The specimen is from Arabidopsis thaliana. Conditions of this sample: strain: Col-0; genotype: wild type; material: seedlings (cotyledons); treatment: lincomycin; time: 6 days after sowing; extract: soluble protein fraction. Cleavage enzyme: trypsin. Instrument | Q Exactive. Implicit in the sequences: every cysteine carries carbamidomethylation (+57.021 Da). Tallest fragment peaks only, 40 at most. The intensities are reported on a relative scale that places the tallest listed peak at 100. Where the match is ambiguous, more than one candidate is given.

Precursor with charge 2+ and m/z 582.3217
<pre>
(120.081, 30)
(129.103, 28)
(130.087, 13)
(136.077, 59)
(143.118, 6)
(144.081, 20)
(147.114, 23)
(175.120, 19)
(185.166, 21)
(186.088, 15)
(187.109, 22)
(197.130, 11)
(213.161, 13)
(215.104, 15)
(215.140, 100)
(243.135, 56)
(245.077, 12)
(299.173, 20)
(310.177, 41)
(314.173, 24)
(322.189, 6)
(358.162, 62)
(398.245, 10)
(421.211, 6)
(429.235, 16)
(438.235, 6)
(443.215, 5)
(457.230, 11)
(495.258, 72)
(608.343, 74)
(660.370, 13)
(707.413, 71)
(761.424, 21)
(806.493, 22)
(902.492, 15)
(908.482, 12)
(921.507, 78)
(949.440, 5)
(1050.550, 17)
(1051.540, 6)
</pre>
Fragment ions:
129.103 → y1-H2O
130.087 → y1-NH3
136.077 → imm Y
147.114 → y1
185.166 → int VI-CO
186.088 → int GQ
187.109 → int DV-CO
213.161 → int VI
215.104 → int DV
215.140 → a2
243.135 → b2
245.077 → int ED
299.173 → int IGQ
310.177 → y2
314.173 → int DVV
358.162 → b3
421.211 → y3-NH3
429.235 → a4
438.235 → y3
443.215 → int EDVV
457.230 → b4
495.258 → y4
608.343 → y5
707.413 → y6
921.507 → y8
1050.550 → y9
Candidate sequences:
1) LEDVVIGQYK - secure
PTMs: none
Molecular formula: C53H86N12O17
Error: +4.7 ppm
Intensity explained: 82%
Backbone bonds with an ion: 9 of 9
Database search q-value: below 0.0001
Precursor neutral mass: 1162.629 Da